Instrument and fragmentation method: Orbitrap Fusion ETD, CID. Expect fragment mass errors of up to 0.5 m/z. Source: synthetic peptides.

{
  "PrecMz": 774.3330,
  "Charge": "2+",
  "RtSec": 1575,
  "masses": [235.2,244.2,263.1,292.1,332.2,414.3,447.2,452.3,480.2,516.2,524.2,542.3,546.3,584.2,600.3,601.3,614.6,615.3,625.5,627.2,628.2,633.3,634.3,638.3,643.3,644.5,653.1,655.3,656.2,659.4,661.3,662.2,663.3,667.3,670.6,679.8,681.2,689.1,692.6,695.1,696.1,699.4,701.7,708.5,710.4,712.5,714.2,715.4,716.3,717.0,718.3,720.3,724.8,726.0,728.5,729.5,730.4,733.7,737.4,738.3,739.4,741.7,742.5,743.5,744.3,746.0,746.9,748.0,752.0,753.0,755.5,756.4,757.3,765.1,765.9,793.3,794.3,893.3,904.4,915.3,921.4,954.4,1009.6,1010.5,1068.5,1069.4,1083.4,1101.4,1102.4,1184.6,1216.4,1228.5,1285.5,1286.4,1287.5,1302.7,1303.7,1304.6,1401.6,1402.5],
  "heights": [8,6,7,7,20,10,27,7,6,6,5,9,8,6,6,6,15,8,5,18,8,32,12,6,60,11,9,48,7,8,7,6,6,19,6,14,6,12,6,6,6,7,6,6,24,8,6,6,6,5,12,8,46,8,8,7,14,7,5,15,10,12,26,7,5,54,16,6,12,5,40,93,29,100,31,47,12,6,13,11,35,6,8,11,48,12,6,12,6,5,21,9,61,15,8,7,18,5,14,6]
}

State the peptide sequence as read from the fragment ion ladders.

The precursor ion (m/z 774.3330, charge 2+) has a neutral mass of 1546.651 Da.

Starting from water plus a proton (19.018), the y series reads from the C-terminus:
y? 332.2: +313.2 = residues left unassigned
y? 447.2: +115.0 = D
y? 546.3: +99.1 = V
y? 633.3: +87.0 = S
y? 793.3: +160.0 = C(+57.02)
y? 921.4: +128.1 = K/Q
y? 1068.5: +147.1 = F
y? 1228.5: +160.0 = C(+57.02)
y? 1285.5: +57.0 = G
Step from the final y ion to the whole peptide (MH+): 262.2 = possibly D + F, or D + M(+15.99), or M + M, or V + Y

b fragments, read from the N-terminus, starting with one proton (1.007):
b2 263.1: +262.1 = possibly D + F, or D + M(+15.99), or M + M, or V + Y
b4 480.2: +217.1 = possibly C(+57.02) + G
b5 627.2: +147.0 = F
b6 755.5: +128.3 = K/Q
b7 915.3: +159.8 = C(+57.02)
b? 1101.4: +186.1 = possibly W, or A + D, or E + G, or S + V
b? 1216.4: +115.0 = D
b? 1401.6: +185.2 = possibly A + N, or G + K/Q
From the final b ion to the full peptide (MH+, water subtracted): 128.0 = K/Q

Partial sequence: [262.1 Da]GC(+57.02)F(K/Q)C(+57.02)SVD[185.2 Da](K/Q).

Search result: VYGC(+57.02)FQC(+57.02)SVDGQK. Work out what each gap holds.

The gap of 262.1 is VY, calculated 262.132.
The gap of 185.2 is GQ, calculated 185.080.
Its calculated mass is 1546.654 Da, and the precursor gives 1546.651.

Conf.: 99%
What each peak is: 235.2 a2, 263.1 b2, 292.1 a3, 332.2 y3, 447.2 y4, 480.2 b4, 546.3 y5, 615.3 y6-H2O, 627.2 b5, 628.2 b5 13C, 633.3 y6, 634.3 y6 13C, 643.3 y11++, 724.8 y12++, 738.3 b6-NH3, 755.5 b6, 765.1 precursor-H2O++, 793.3 y7, 794.3 y7 13C, 904.4 y8-NH3, 915.3 b7, 921.4 y8, 1068.5 y9, 1069.4 y9 13C, 1083.4 b9-H2O, 1101.4 b9, 1102.4 b9 13C, 1216.4 b10, 1228.5 y10, 1285.5 y11, 1286.4 y11 13C, 1401.6 b12, 1402.5 b12 13C